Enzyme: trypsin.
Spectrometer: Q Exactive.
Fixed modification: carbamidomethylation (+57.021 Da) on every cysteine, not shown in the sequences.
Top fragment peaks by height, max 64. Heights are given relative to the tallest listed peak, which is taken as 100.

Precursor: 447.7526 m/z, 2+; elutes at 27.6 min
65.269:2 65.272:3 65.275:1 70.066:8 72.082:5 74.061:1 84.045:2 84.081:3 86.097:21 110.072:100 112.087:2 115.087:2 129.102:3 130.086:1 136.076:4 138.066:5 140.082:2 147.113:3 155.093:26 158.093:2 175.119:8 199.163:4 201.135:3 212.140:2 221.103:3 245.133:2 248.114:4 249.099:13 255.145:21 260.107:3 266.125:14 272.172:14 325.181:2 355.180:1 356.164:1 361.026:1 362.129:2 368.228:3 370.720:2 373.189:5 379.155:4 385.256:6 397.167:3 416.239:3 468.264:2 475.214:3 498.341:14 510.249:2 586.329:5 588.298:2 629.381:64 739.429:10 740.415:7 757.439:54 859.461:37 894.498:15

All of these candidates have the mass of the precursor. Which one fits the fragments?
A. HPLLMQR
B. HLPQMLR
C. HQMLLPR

Selected: C, HQMLLPR. Matched b and y ions stand at 2 for A, 2 for B and 9 for C.

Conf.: almost certain, 99%
Assigned peaks: 70.066 is immonium P | 84.045 is immonium Q-NH3 | 86.097 is immonium L/I | 110.072 is immonium H | 112.087 is immonium R-NH3 | 158.093 is y1-NH3 | 175.119 is y1 | 245.133 is int ML | 248.114 is b2-H2O | 249.099 is b2-NH3 | 255.145 is y2-NH3 | 260.107 is int QM | 266.125 is b2 | 272.172 is y2 | 368.228 is y3-NH3 | 373.189 is int QML | 379.155 is b3-H2O | 385.256 is y3 | 397.167 is b3 | 498.341 is y4 | 510.249 is b4 | 629.381 is y5 | 740.415 is y6-NH3 | 757.439 is y6 | 894.498 is p